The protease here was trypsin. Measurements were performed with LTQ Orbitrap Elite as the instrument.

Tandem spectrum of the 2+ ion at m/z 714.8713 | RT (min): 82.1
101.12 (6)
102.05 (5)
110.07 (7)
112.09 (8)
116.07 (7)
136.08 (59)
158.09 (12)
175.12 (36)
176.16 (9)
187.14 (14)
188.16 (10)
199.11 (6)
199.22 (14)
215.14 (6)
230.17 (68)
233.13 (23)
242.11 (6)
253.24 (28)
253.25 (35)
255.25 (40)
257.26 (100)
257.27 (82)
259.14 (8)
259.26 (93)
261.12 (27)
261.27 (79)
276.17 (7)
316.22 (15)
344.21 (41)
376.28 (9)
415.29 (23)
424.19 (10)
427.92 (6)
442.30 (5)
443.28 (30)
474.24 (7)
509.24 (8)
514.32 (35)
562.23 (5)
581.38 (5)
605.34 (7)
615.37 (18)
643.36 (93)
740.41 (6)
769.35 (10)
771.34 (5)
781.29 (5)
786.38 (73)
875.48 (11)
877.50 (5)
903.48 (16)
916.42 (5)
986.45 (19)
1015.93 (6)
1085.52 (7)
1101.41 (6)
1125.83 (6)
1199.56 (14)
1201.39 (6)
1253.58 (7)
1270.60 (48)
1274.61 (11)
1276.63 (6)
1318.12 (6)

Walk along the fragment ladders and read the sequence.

Charge 2+ and m/z 714.8713 put the neutral mass of the precursor at 1427.728 Da.

The y-ion series, read from the C-terminus, with a start of 19.018 (water plus a proton):
y1 175.12: +156.10 = R
y2 276.17: +101.05 = T
y 786.38: +510.21 = unidentified residues
y 986.45: +200.07 = a gap, perhaps A + E
y 1085.52: +99.07 = V
Last y ion to whole peptide (MH+): 343.22 = N with the terminal +229.16

Take a proton (1.007) as the start and read the b series from the N-terminus:
b1 344.21: +343.20 = N with the terminal +229.16
b2 443.28: +99.07 = V
b3 514.32: +71.04 = A
b4 643.36: +129.04 = E
b5 740.41: +97.05 = P
b6 903.48: +163.07 = Y

Between the cleavages of b 903.48 and y 276.17, by the precursor mass: 250.09 = a gap, perhaps S + Y

That gives (+229.16)-NVAEPY<gap 250.09>TR; these steps do not settle the rest.

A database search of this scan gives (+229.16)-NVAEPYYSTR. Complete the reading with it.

- YS: calculated 250.095, observed 250.09
The peptide's calculated mass is 1427.725 Da.

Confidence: very high
Assigned peaks:
175.12 → y1
276.17 → y2
786.38 → y6
986.45 → y8
1085.52 → y9
344.21 → b1
443.28 → b2
514.32 → b3
643.36 → b4
740.41 → b5
903.48 → b6
158.09 → y1-NH3
259.14 → y2-NH3
509.24 → y4-NH3
769.35 → y6-NH3
316.22 → a1
415.29 → a2
615.37 → a4
875.48 → a6
424.19 → int PYY
102.05 → imm E
112.09 → imm R-NH3
136.08 → imm Y
230.17 → tag ion